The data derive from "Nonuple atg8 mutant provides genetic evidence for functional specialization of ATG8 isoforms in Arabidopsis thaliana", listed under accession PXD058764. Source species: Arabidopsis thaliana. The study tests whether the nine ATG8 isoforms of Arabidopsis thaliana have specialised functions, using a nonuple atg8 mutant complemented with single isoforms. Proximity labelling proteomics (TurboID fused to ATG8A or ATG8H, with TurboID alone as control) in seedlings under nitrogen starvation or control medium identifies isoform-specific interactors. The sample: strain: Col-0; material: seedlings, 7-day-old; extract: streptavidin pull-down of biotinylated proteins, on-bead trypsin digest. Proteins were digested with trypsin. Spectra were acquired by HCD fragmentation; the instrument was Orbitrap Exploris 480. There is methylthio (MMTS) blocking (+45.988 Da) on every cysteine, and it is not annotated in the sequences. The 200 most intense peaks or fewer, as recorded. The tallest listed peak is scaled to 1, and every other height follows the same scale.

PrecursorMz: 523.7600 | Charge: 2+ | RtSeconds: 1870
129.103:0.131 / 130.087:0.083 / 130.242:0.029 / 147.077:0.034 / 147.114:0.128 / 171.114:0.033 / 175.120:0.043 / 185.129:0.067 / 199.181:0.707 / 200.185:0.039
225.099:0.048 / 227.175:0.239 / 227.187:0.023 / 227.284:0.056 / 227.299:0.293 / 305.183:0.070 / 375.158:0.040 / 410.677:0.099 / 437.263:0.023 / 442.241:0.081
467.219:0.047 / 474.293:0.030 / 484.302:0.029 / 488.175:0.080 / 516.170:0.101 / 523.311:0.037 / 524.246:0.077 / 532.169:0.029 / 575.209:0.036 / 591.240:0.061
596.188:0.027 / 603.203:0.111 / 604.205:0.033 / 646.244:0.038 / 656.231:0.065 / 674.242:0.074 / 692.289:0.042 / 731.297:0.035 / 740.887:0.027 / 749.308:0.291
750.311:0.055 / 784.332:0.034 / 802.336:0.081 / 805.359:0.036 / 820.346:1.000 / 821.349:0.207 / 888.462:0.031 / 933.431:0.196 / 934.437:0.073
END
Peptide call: ILAGTCHSAK (0.99)
Formula: C43H75N13O13S2 | Observed mass: 1045.505 Da
Ions assigned: y1 at 147.11, y3 at 305.18, y4 at 442.24, y5 at 591.24, y6 at 692.29, y7 at 749.31, y7^2 at 375.16, y8 at 820.35, y8^2 at 410.68, y9 at 933.43, y9^2 at 467.22, b2 at 227.18, y1-H2O at 129.10, y1-NH3 at 130.09, y7-H2O at 731.30, y8-H2O at 802.34, a2 at 199.18, int(LA) at 185.13, int(HS) at 225.10, a2+i at 200.19, y7+i at 750.31, y8+i at 821.35, y9+i at 934.44